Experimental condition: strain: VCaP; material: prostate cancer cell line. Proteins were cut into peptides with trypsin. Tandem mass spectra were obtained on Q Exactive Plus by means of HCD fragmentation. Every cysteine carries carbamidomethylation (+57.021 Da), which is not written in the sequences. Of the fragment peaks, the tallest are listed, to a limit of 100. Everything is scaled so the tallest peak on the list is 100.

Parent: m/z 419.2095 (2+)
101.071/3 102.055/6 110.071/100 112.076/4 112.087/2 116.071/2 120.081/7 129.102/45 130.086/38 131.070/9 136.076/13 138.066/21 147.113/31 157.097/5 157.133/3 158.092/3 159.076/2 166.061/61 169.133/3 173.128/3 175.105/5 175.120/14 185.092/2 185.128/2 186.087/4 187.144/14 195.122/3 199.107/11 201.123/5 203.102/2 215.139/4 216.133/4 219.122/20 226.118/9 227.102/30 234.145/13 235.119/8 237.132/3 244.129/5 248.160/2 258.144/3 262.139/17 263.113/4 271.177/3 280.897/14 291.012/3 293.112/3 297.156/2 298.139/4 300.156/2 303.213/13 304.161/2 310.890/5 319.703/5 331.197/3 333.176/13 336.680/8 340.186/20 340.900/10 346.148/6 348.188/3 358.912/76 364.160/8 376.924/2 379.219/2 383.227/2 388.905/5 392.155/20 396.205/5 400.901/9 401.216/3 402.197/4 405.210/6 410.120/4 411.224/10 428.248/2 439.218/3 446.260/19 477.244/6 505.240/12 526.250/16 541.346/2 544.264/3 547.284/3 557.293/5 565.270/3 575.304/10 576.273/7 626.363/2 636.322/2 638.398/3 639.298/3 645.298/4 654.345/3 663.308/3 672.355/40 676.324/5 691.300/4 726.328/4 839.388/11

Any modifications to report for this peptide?
Yes. Modification list: formylation on the N-terminus.

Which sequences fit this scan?
(fo)-HPELADK [probable, 90%]

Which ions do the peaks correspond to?
y1 at 147.11 | y2 at 262.14 | y3 at 333.18 | y4 at 446.26 | y5 at 575.30 | y6 at 672.36 | y6^2+ at 336.68 | b1 at 166.06 | b2 at 263.11 | b3 at 392.16 | b4 at 505.24 | b5 at 576.27 | b6 at 691.30 | y1-H2O at 129.10 | y1-NH3 at 130.09 | y2-H2O at 244.13 | y4-H2O at 428.25 | y5-H2O at 557.29 | y6-H2O at 654.35 | a1 at 138.07 | a2 at 235.12 | a3 at 364.16 | a4 at 477.24 | a6 at 663.31 | int(LA-CO) at 157.13 | int(LA) at 185.13 | int(PE-CO) at 199.11 | int(PE) at 227.10 | int(LAD) at 300.16 | int(PEL) at 340.19 | int(PELA) at 411.22 | int(PELAD) at 526.25 | Imm-E at 102.06 | Imm-H at 110.07

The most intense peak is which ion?
It is Imm-H at m/z 110.071: the immonium ion of histidine.